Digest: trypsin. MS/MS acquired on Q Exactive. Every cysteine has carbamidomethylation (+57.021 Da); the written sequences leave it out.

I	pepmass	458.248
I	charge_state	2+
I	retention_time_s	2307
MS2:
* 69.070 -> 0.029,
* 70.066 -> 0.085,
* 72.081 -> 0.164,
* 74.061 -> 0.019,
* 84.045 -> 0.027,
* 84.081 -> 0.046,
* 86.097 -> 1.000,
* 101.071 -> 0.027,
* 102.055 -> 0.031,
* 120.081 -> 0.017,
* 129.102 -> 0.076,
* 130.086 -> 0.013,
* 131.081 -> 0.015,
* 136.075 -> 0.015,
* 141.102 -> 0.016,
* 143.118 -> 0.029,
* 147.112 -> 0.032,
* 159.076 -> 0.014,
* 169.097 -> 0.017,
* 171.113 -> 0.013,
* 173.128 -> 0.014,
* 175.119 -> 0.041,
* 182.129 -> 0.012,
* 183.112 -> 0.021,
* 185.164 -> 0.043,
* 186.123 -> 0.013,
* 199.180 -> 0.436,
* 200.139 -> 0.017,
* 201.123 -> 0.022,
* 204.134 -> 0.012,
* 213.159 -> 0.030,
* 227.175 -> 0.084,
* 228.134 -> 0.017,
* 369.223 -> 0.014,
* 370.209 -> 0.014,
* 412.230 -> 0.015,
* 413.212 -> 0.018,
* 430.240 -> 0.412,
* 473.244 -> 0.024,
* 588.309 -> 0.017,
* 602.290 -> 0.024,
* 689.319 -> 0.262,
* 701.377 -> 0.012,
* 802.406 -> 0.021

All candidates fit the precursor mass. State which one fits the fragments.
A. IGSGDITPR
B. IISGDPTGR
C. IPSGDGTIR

(B)
Series b and y, matched ions: 3 for A, 6 for B and 2 for C.

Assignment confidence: 99%
Ions assigned:
- y(1)+, 175.119
- y(4)+, 430.240
- y(6)+, 602.290
- y(7)+, 689.319
- y(8)+, 802.406
- b(2)+, 227.175
- y(4)-H2O+, 412.230
- y(4)-NH3+, 413.212
- a(2)+, 199.180
- TG-CO internal, 131.081
- TG internal, 159.076
- IS-CO internal, 173.128
- IS-H2O internal, 183.112
- IS internal, 201.123
- imm(P), 70.066
- imm(T), 74.061
- imm(L/I), 86.097